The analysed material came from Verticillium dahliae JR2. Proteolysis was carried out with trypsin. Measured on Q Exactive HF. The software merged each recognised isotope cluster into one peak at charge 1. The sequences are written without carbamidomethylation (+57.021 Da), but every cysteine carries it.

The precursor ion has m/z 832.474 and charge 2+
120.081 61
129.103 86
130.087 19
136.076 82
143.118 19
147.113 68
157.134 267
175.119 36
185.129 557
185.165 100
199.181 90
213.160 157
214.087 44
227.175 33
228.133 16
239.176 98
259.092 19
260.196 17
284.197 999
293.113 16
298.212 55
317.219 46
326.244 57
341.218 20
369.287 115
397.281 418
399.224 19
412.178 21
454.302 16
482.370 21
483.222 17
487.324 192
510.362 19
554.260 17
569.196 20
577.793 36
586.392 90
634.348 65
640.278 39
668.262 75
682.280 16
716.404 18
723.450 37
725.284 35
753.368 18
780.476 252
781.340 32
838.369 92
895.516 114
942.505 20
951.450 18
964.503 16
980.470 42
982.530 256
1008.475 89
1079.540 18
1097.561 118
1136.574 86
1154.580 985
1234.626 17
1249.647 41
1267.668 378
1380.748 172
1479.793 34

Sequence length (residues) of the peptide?
A total of 17 residues.

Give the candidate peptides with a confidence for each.
AIVLIGDSN[Deamidated]GHVGLGIK (0.98)

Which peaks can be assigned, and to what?
129.103 (y_1-H2O), 130.087 (y_1-NH3), 147.113 (y_1), 157.134 (a_2), 185.129 (b_2), 185.165 (internal IV-CO), 199.181 (internal LI-CO), 213.160 (internal IV), 227.175 (internal LI), 228.133 (internal GLG), 260.196 (y_2), 284.197 (b_3), 317.219 (y_3), 326.244 (internal IVL), 341.218 (internal GLGI), 369.287 (a_4), 397.281 (b_4), 399.224 (internal LIGD), 482.370 (a_5), 487.324 (y_5), 510.362 (b_5), 577.793 (y_12^2), 586.392 (y_6), 723.450 (y_7), 780.476 (y_8), 982.530 (y_10), 1079.540 (y_11-H2O), 1097.561 (y_11), 1136.574 (y_12-H2O), 1154.580 (y_12), 1234.626 (b_13), 1249.647 (y_13-H2O), 1267.668 (y_13), 1380.748 (y_14)

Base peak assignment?
That peak, m/z 284.197, is b_3: the first 3 residues (AIV), charge 1+.